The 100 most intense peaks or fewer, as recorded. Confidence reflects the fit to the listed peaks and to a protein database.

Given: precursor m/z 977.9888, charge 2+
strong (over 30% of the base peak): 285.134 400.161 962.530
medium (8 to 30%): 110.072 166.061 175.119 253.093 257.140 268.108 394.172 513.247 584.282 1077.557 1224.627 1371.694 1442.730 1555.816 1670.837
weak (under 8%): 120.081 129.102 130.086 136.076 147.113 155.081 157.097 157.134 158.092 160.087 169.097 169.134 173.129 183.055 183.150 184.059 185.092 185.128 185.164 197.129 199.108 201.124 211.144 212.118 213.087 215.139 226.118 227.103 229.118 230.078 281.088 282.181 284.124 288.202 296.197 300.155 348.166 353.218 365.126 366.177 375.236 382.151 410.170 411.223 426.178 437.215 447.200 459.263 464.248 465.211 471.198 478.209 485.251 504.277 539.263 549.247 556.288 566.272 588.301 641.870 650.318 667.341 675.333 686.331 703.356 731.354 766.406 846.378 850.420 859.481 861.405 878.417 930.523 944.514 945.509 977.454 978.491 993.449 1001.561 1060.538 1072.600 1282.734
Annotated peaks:
110.072  imm(H)
120.081  imm(F)
136.076  imm(Y)
157.134  int. LA-CO
158.092  y1-NH3
169.134  int. PV-CO
173.129  int. SL-CO
175.119  y1
185.092  int. DP-CO
185.128  int. LA
197.129  int. PV
201.124  int. SL
213.087  int. DP
229.118  int. DL
253.093  int. HD
257.140  a2
285.134  b2
288.202  y2
296.197  int. PVV
300.155  int. DLA
366.177  int. HDL
375.236  y3
382.151  b3-H2O
400.161  b3
410.170  int. FFD
411.223  int. DPVV
437.215  int. HDLA
459.263  int. PVVY
485.251  a4
504.277  y4
513.247  b4
556.288  a5
566.272  b5-H2O
584.282  b5
588.301  int. PVVYE
650.318  y5-NH3
667.341  y5
675.333  int. PVVYES
703.356  a6
731.354  b6
766.406  y6
850.420  a7
878.417  b7
944.514  y8-H2O
945.509  y8-NH3
962.530  y8
993.449  b8
1060.538  y9-NH3
1077.557  y9
1224.627  y10
1371.694  y11
1442.730  y12
1555.816  y13
1670.837  y14
Likeliest peptide: FHDLAFFDPVVYESLR
Assignment confidence: almost certain
Calculated mass: 1953.9625 Da; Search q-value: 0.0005; Precursor neutral mass: 1953.963 Da; Order taken from the database: F1-H2, P9-V10

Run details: Species in the dataset: Spodoptera frugiperda and Trichoplusia ni. Conditions of this sample: strain: Sf21; material: cells; extract: tryptic peptides, high pH reversed-phase prefractionated; method: MaxQuant Andromeda peak list, HCD FTMS. Cleavage enzyme: trypsin. Fragments with a clear isotope pattern were recalculated as singly charged ions.